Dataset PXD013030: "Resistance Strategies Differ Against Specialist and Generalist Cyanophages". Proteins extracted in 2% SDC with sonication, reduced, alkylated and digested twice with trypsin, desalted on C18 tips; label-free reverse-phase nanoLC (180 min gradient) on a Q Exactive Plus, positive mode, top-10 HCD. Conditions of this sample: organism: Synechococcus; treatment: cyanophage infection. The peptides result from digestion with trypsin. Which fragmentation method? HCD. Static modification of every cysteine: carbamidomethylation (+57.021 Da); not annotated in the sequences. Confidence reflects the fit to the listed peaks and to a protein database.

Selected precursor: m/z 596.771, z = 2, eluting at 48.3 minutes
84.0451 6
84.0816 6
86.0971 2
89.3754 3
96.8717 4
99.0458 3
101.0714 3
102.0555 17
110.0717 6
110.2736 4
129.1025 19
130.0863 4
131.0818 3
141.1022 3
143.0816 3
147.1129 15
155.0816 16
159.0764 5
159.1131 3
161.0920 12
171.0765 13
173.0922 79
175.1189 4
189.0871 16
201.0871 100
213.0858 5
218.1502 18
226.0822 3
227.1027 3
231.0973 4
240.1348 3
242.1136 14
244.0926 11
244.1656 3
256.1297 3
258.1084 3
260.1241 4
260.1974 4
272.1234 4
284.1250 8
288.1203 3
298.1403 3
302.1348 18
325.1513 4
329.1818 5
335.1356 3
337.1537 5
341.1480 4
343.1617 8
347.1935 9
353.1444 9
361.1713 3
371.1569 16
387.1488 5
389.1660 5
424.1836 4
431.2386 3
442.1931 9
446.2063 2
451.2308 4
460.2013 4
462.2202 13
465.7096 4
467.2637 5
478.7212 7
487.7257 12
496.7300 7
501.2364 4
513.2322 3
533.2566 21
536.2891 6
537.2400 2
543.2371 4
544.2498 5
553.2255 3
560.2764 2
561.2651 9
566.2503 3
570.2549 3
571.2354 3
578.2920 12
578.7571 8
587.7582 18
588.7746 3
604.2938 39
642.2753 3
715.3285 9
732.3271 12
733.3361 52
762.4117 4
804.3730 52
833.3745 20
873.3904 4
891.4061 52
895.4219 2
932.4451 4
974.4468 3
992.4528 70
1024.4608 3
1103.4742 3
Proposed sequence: AETSAEAADEAK, probability 0.99
Elemental formula: C47H77N13O23 | Bonds covered: 10 of 11 | Neutral mass: 1191.527 Da | Residues the ladder does not order: A1-E2
Fragment ions:
147.1129,y1
218.1502,y2
347.1935,y3
462.2202,y4
533.2566,y5
604.2938,y6
733.3361,y7
804.3730,y8
891.4061,y9
446.2063,y9++
992.4528,y10
496.7300,y10++
201.0871,b2
302.1348,b3
389.1660,b4
460.2013,b5
129.1025,y1-H2O
130.0863,y1-NH3
329.1818,y3-H2O
715.3285,y7-H2O
873.3904,y9-H2O
974.4468,y10-H2O
487.7257,y10-H2O++
284.1250,b3-H2O
371.1569,b4-H2O
442.1931,b5-H2O
571.2354,b6-H2O
642.2753,b7-H2O
173.0922,a2
361.1713,a4
131.0818,internal SA-CO
143.0816,internal AA
159.0764,internal SA
161.0920,internal TS-CO
171.0765,internal TS-H2O
189.0871,internal TS
213.0858,internal ET-H2O
231.0973,internal ET
242.1136,internal TSA-H2O
258.1084,internal AAD
260.1241,internal TSA
272.1234,internal AEA
288.1203,internal SAE
343.1617,internal AEAA
387.1488,internal EAAD
84.0451,E-H2O immonium
84.0816,K-NH3 immonium
102.0555,E immonium